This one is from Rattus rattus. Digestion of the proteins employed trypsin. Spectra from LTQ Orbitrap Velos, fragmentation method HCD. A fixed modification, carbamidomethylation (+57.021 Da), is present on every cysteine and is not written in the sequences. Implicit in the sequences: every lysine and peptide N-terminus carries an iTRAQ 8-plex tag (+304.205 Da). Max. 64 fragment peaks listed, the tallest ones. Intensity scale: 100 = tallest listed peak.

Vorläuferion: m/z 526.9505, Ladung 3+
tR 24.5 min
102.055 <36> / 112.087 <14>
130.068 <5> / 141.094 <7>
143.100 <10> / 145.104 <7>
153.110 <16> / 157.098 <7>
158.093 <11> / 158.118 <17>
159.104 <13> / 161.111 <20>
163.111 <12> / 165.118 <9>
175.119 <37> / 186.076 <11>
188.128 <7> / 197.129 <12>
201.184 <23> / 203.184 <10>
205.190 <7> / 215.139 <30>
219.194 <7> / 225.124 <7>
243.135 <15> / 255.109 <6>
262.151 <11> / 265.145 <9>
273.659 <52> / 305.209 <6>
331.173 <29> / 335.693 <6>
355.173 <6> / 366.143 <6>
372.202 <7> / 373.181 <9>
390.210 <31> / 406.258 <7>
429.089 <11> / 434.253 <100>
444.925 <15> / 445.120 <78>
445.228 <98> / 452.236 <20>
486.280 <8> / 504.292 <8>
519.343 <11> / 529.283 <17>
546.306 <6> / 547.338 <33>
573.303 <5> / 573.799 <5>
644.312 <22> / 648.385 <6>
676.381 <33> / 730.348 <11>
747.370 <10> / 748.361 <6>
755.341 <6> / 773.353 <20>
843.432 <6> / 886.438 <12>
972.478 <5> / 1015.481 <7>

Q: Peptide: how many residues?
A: 10 residues.

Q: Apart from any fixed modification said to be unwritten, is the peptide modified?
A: None to report.

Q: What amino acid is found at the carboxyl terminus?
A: The residue is arginine (R).

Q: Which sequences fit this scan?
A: ELELEDRQSR
Confidence: high
Close rivals: none

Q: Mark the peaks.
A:
102.06	Imm-E
112.09	Imm-R-NH3
158.09	y1-NH3
175.12	y1
215.14	int. LE-CO
225.12	int. LE-H2O
243.14	int. LE
262.15	y2
265.15	y4-NH3++
273.66	y4++
305.21	whole tag
331.17	y5++
372.20	y3-H2O
373.18	y3-NH3
390.21	y3
406.26	a1
434.25	b1
452.24	y7++
519.34	a2
529.28	y4-NH3
546.31	y4
547.34	b2
573.30	y9++
573.80	y9++ isotope
644.31	y5-NH3
648.39	a3
676.38	b3
773.35	y6-NH3
886.44	y7-NH3
1015.48	y8-NH3

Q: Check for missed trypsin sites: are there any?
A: 1, located after R7.

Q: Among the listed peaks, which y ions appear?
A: y1, y2, y3, y4, y5, y7 and y9.

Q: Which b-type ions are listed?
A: b1, b2 and b3.

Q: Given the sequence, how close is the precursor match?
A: Calculation gives m/z 526.9511, hence an error of -1.2 ppm.